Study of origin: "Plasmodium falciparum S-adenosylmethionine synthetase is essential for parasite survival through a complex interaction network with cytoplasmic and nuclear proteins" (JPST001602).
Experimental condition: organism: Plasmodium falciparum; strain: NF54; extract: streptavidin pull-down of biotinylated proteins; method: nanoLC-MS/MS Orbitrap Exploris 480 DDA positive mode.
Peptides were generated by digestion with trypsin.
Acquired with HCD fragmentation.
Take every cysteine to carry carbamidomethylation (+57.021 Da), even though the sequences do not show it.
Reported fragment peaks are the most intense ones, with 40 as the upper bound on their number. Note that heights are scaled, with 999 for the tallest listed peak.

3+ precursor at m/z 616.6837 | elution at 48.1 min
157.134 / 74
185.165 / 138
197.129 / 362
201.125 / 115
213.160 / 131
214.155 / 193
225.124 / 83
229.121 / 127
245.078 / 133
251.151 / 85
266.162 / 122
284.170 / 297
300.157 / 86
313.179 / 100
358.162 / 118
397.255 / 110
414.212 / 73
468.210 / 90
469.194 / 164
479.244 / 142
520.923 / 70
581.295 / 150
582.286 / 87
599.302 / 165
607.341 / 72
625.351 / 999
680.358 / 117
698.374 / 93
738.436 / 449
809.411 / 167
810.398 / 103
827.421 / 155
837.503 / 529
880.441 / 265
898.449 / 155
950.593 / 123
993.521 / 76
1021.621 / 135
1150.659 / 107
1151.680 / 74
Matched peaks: 185.165 is int(LV-CO), 213.160 is int(LV), 214.155 is a2, 225.124 is b2-NH3, 245.078 is int(ED), 251.151 is int(LH), 266.162 is y2-H2O, 284.170 is y2, 300.157 is int(VEA), 313.179 is y5++, 358.162 is int(IED), 397.255 is y3, 468.210 is b4-H2O, 469.194 is b4-NH3, 479.244 is int(PMLH), 581.295 is b5-H2O, 582.286 is b5-NH3, 599.302 is b5, 625.351 is y5, 680.358 is b6-H2O, 698.374 is b6, 738.436 is y6, 809.411 is b7-H2O, 810.398 is b7-NH3, 827.421 is b7, 837.503 is y7, 880.441 is b8-H2O, 898.449 is b8, 950.593 is y8, 993.521 is b9-H2O, 1021.621 is y9, 1150.659 is y10
Assignment: QIEDLVEAIVLPMLHK 99%
Modified residues: none
Molecular formula: C84H142N20O24S
Error: +3.6 ppm
Share of listed intensity explained: 86%
Bond coverage: 9 of 15
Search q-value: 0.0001
Precursor neutral mass: 1847.029 Da